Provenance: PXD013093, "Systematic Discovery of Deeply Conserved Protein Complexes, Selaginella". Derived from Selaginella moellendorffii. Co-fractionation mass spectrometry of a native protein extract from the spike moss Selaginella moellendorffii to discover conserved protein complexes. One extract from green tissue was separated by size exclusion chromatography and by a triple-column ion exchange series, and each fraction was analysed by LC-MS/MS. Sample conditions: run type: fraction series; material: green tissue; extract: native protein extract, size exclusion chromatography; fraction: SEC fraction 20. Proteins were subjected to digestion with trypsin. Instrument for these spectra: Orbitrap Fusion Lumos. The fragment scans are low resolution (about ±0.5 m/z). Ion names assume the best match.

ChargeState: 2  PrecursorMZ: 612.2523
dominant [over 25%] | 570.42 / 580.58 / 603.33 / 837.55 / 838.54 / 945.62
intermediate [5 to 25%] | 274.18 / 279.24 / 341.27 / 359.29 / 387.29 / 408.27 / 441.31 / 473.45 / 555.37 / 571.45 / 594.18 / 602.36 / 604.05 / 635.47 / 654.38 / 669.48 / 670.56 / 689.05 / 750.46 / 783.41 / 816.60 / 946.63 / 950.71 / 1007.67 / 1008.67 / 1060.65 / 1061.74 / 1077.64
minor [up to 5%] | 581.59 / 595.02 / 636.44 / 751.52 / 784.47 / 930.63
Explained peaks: 441.31 = y3+ +FM[Oxidation]K, 570.42 = y4+ +E, 669.48 = y5+ +V, 816.60 = y6+ +M[Oxidation], 945.62 = y7+ +E, 473.45 = y7++, 1060.65 = y8+ +D, 279.24 = b2+ +YD, 408.27 = b3+ +E, 555.37 = b4+ +M[Oxidation], 654.38 = b5+ +V, 783.41 = b6+ +E, 930.63 = b7+ +F, 1077.64 = b8+ +M[Oxidation], 603.33 = prec-H2O++, 571.45 = y4+ 13C, 670.56 = y5+ 13C, 784.47 = b6+ 13C, 946.63 = y7+ 13C, 1061.74 = y8+ 13C
Plausible peptides:
- YDEM[Oxidation]VEFM[Oxidation]K | firm
Calculated mass: 1222.4886 Da; Precursor error: +1.2 ppm; Intensity explained: 45%; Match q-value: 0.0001; Protein match: 14-3-3 domain-containing protein (SELMODRAFT_184464, D8R448); Neutral mass: 1222.490 Da; Order taken from the database: none